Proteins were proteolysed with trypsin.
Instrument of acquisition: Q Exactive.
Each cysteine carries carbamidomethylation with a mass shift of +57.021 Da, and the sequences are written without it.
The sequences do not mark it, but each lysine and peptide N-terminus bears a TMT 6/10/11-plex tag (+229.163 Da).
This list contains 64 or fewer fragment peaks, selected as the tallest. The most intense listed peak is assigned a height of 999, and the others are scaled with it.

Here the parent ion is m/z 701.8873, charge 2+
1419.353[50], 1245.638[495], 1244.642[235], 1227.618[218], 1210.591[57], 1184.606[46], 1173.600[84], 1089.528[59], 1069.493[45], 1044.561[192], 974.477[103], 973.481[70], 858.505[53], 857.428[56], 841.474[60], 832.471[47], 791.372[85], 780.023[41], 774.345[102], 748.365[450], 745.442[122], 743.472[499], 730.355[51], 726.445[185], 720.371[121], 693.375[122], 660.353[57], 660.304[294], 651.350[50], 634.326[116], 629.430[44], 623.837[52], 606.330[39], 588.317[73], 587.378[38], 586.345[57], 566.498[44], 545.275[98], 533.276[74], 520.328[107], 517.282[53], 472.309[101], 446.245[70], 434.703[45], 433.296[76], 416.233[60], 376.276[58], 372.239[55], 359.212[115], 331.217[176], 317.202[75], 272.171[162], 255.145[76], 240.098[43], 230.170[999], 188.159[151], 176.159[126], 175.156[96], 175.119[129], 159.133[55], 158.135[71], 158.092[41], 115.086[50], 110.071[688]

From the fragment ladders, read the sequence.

The precursor at m/z 701.8873 with charge 2+ has a neutral mass of 1401.760 Da.

y ladder from the C-terminus, baseline water + proton = 19.018:
y1 175.119: +156.101 = R
y2 272.171: +97.052 = P
y3 629.430: +357.259 = K(+229.16)
y4 743.472: +114.042 = N
y5 858.505: +115.033 = a gap consistent with D
y7 1044.561: +186.056 = a gap that may be A + D, or E + G (this step gives no order)
Taking the last y ion from MH+ leaves 358.21 = E with the terminal +229.16

b series, N-terminal residue first, counted from a proton (1.007):
b1 359.212: +358.205 = E with the terminal +229.16
b2 416.233: +57.021 = G
b3 545.275: +129.042 = E
b4 660.304: +115.029 = a gap consistent with D
b5 774.345: +114.041 = N
Remainder from the last b ion to MH+ minus water: 610.41 = an unresolved gap

So far the sequence reads EGE[115.029 Da]NKPR, with masses in place of the unread parts.

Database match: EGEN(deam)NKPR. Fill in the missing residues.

Gap 115.029 -> N(deam) (115.027)
Whole peptide: calculated 1401.762 Da, measured 1401.760.

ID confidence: confident, 99%
Fragment annotation: 175.119 y1 +R; 272.171 y2 +P; 629.430 y3 +K; 743.472 y4 +N; 372.239 y4(2+); 858.505 y5 +N(deam); 1044.561 y7 +GE; 359.212 b1 +E; 416.233 b2 +G; 545.275 b3 +E; 660.304 b4 +N(deam); 774.345 b5 +N; 158.092 y1-NH3; 255.145 y2-NH3; 726.445 y4-NH3; 841.474 y5-NH3; 331.217 a1; 517.282 a3; 693.375 p-NH3(2+); 230.170 cleaved tag